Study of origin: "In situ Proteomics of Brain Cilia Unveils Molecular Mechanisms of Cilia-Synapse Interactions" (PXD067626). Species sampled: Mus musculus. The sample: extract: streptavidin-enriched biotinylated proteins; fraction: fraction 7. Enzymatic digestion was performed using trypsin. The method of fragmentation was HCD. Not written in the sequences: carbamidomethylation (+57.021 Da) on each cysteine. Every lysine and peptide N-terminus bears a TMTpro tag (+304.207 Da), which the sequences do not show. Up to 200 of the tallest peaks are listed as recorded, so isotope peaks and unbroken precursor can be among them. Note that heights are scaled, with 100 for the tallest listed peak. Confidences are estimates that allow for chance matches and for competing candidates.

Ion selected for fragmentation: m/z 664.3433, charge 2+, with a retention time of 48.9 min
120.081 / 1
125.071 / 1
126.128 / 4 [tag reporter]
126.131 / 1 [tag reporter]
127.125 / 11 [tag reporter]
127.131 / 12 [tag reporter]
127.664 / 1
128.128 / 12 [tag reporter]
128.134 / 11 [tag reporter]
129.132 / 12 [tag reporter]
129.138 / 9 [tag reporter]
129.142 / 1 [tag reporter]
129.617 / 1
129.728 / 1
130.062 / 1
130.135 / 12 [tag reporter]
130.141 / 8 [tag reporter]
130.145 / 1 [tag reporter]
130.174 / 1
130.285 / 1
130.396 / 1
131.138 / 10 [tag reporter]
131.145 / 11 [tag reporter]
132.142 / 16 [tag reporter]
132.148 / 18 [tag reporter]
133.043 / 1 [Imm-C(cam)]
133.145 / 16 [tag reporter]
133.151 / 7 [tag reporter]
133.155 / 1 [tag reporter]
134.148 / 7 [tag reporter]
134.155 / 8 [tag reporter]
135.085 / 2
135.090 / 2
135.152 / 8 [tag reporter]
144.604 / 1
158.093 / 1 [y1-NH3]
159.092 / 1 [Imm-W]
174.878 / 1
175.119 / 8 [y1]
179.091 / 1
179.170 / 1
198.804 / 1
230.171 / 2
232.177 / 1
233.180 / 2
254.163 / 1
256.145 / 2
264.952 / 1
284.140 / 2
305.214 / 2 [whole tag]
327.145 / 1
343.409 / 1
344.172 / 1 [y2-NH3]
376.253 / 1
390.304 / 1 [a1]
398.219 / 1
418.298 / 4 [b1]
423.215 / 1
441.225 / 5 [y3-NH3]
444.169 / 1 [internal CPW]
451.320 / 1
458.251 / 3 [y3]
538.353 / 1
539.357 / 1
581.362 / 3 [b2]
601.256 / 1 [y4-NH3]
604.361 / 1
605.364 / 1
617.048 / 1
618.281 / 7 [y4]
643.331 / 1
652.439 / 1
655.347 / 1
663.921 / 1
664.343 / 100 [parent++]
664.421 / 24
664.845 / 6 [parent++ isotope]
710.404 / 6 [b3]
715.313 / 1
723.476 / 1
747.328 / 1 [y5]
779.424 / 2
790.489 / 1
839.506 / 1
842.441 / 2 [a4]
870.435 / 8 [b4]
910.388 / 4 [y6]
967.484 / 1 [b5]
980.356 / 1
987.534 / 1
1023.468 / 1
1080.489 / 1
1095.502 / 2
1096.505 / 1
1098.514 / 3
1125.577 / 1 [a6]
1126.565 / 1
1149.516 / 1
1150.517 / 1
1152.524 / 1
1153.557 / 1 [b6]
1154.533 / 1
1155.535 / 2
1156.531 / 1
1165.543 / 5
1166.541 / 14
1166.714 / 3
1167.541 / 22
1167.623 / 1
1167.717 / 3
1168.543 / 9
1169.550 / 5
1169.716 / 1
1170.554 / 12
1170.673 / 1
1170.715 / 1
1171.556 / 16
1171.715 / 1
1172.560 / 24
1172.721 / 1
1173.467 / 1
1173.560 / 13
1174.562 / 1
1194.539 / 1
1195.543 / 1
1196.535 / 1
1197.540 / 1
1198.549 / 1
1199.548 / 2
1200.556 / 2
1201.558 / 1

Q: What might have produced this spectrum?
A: LYECPWR [0.99]

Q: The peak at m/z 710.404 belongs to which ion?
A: m/z 710.404 = b3; the first 3 residues (LYE), charge 1+.

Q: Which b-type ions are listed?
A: b1, b2, b3, b4, b5 and b6.

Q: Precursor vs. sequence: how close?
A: Expected m/z 664.3430; deviation +0.4 ppm.